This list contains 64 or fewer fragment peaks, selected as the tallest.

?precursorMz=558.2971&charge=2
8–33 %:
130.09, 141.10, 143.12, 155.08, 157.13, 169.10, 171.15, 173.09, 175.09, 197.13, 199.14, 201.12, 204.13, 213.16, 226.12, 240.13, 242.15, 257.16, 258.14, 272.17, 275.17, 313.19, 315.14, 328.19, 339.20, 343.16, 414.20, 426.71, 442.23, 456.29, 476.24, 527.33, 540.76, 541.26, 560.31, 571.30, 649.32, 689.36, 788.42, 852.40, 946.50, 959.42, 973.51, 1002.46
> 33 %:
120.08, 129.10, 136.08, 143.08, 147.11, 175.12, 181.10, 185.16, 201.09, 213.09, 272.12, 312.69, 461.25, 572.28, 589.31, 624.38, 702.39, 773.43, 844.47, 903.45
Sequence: AAEAAIQWQK
Probability correct: 0.99
Modifications: none | Calculated monoisotopic mass: 1114.5771 Da | Precursor mass error: +2.3 ppm | Share of listed intensity explained: 42% | Bonds covered: 8 of 9 | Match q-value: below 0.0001 | Protein: CMP/dCMP-type deaminase domain-containing protein (PHATRDRAFT_46623, B7G1W7) | Order taken from the database: none
Ions assigned: y1 at 147.11 | y2 at 275.17 | y3 at 461.25 | y4 at 589.31 | y5 at 702.39 | y6 at 773.43 | y7 at 844.47 | y8 at 973.51 | b2 at 143.08 | b3 at 272.12 | b4 at 343.16 | b5 at 414.20 | y1-H2O at 129.10 | y1-NH3 at 130.09 | y2-H2O at 257.16 | y2-NH3 at 258.14 | y4-H2O at 571.30 | y4-NH3 at 572.28 | int. AIQ at 313.19

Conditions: The sample was obtained from Phaeodactylum tricornutum. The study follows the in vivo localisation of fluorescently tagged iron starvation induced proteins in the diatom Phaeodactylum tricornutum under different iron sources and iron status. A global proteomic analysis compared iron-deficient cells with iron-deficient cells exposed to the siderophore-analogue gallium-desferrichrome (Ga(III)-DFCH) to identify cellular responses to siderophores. Recorded for this sample: material: cells. The digesting enzyme was trypsin. The mass spectrometer was Q Exactive Plus.